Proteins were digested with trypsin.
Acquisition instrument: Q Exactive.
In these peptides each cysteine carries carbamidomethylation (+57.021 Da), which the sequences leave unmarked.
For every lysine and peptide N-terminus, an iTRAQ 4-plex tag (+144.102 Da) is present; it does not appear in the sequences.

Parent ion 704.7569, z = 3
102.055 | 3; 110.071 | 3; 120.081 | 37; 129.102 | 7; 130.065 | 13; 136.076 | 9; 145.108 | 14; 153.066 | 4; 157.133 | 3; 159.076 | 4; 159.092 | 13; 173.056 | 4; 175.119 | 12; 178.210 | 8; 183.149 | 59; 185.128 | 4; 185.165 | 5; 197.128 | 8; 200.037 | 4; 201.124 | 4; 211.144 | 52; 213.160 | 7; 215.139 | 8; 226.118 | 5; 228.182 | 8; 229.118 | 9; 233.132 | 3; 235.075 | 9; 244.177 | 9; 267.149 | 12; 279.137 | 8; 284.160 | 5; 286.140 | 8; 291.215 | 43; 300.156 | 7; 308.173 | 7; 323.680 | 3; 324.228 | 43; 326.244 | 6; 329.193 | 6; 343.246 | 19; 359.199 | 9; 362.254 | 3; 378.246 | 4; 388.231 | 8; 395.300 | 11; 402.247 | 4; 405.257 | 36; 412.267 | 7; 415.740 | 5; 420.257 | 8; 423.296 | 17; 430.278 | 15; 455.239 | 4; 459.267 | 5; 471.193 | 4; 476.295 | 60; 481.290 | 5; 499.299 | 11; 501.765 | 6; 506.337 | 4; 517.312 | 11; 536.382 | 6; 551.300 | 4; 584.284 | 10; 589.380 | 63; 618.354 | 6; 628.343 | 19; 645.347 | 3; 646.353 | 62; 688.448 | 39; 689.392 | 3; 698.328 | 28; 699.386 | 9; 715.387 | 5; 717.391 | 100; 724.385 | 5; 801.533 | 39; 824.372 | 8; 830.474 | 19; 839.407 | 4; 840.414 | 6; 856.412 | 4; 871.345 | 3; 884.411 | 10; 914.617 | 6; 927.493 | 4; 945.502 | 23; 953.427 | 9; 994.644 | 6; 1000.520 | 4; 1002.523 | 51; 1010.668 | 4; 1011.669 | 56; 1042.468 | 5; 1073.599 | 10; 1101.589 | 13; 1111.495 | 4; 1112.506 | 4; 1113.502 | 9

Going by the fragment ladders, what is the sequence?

Given a precursor m/z of 704.7569 and a charge of 3+, the neutral mass equals 2111.249 Da.

y ions: C-terminus first, starting mass water plus a proton (19.018):
y1 291.215: +272.197 = K(+144.10)
y2 405.257: +114.042 = N
y3 476.295: +71.038 = A
y4 589.380: +113.085 = L/I
y5 688.448: +99.068 = V
y6 801.533: +113.085 = L/I
y7 914.617: +113.084 = L/I
y8 1011.669: +97.052 = P
Gap from the last y ion to MH+: 1100.59 = a stretch of undetermined residues

Reading from the N-terminal end, the b series starts at a proton (1.007):
b1 244.177: +243.170 = V with the terminal +144.10
b2 343.246: +99.069 = V
b3 430.278: +87.032 = S
b4 517.312: +87.034 = S
b5 646.353: +129.041 = E
b6 717.391: +71.038 = A
b7 830.474: +113.083 = L/I
b8 945.502: +115.028 = D
b9 1002.523: +57.021 = G
b10 1101.589: +99.066 = V

Calculated mass 2111.245 Da; matched peptide VVSSEALDGVPILVLANK. The mass differences alone cannot distinguish L from I.

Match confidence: very high, 99%
Fragment assignments: 102.06 -> immonium E, 145.11 -> intact tag, 157.13 -> internal AL-CO, 173.06 -> internal DG, 183.15 -> internal PI-CO, 185.13 -> internal AL, 185.17 -> internal LV-CO, 197.13 -> internal VP, 201.12 -> internal LD-CO, 211.14 -> internal PI, 213.16 -> internal LV, 229.12 -> internal LD, 244.18 -> b1, 286.14 -> internal LDG, 291.22 -> y1, 300.16 -> internal ALD, 324.23 -> internal PIL, 326.24 -> internal ILV, 343.25 -> b2, 388.23 -> y2-NH3, 405.26 -> y2, 412.27 -> b3-H2O, 423.30 -> internal VPIL, 430.28 -> b3, 459.27 -> y3-NH3, 476.30 -> y3, 499.30 -> b4-H2O, 506.34 -> y8^2, 517.31 -> b4, 536.38 -> internal PILVL, 589.38 -> y4, 618.35 -> a5, 628.34 -> b5-H2O, 646.35 -> b5, 688.45 -> y5, 689.39 -> a6, 699.39 -> b6-H2O, 717.39 -> b6, 801.53 -> y6, 830.47 -> b7, 914.62 -> y7, 927.49 -> b8-H2O, 945.50 -> b8, 994.64 -> y8-NH3, 1002.52 -> b9, 1011.67 -> y8, 1073.60 -> a10, 1101.59 -> b10